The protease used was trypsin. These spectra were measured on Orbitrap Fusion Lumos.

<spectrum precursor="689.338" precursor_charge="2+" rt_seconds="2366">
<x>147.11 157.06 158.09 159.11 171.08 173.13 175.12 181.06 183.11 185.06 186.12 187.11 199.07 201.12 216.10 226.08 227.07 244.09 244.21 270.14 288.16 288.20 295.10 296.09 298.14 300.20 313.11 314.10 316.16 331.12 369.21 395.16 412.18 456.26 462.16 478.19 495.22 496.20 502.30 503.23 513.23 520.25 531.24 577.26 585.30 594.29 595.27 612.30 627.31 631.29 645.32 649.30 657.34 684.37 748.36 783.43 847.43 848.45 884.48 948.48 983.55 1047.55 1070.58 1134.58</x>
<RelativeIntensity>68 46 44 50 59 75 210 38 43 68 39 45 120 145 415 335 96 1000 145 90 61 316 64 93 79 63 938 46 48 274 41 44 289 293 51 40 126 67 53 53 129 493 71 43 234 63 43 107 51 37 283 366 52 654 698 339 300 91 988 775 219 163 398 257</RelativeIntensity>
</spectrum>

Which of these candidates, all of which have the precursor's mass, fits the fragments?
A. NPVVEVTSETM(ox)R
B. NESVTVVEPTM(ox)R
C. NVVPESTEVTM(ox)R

NESVTVVEPTM(ox)R, option B. b and y ions matched: 1 for A, 11 for B and 1 for C.

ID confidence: very high, 99%
Peak labels: 175.12 [y1]; 520.25 [y4]; 649.30 [y5]; 748.36 [y6]; 847.43 [y7]; 948.48 [y8]; 1047.55 [y9]; 1134.58 [y10]; 244.09 [b2]; 331.12 [b3]; 531.24 [b5]; 158.09 [y1-NH3]; 456.26 [y4-CH4SO]; 503.23 [y4-NH3]; 585.30 [y5-CH4SO]; 631.29 [y5-H2O]; 684.37 [y6-CH4SO]; 783.43 [y7-CH4SO]; 884.48 [y8-CH4SO]; 983.55 [y9-CH4SO]; 1070.58 [y10-CH4SO]; 226.08 [b2-H2O]; 227.07 [b2-NH3]; 313.11 [b3-H2O]; 314.10 [b3-NH3]; 412.18 [b4-H2O]; 513.23 [b5-H2O]; 612.30 [b6-H2O]; 216.10 [a2]; 159.11 [int SV-CO]; 173.13 [int VT-CO]; 183.11 [int VT-H2O]; 187.11 [int SV]; 201.12 [int VT]; 270.14 [int SVT-H2O]; 288.16 [int SVT]